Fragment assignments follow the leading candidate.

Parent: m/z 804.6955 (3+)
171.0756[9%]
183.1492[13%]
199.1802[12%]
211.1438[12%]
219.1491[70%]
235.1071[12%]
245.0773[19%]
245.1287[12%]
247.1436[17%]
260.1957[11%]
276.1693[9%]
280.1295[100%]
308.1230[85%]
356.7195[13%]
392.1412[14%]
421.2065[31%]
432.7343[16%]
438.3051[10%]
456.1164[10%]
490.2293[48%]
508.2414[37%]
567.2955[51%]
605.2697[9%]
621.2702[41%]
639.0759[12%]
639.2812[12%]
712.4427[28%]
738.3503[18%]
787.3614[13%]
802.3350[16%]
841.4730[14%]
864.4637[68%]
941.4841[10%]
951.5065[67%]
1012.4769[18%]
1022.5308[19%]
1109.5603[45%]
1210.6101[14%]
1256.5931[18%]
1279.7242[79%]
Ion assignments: 260.20 [y2] | 567.30 [y4] | 864.46 [y7] | 432.73 [y7 2+] | 1022.53 [y9] | 1109.56 [y10] | 1210.61 [y11] | 308.12 [b2] | 421.21 [b3] | 508.24 [b4] | 639.28 [b5] | 738.35 [b6] | 490.23 [b4-H2O] | 621.27 [b5-H2O] | 280.13 [a2] | 605.27 [int PTVC[Carbamidomethyl]F]
Potential peptides:
1) [Carbamidomethyl]-SYLSMVGSC[Carbamidomethyl]C[Carbamidomethyl]TSASPTVC[Carbamidomethyl]FLK (likely)
Observed mass: 2411.065 Da

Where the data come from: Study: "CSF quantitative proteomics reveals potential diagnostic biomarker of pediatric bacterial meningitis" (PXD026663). Material from Homo sapiens was analysed. The sample: material: cerebrospinal fluid. Cleavage enzyme: trypsin. The instrument used was Q Exactive. Note that fragments of known charge are reported as if singly charged.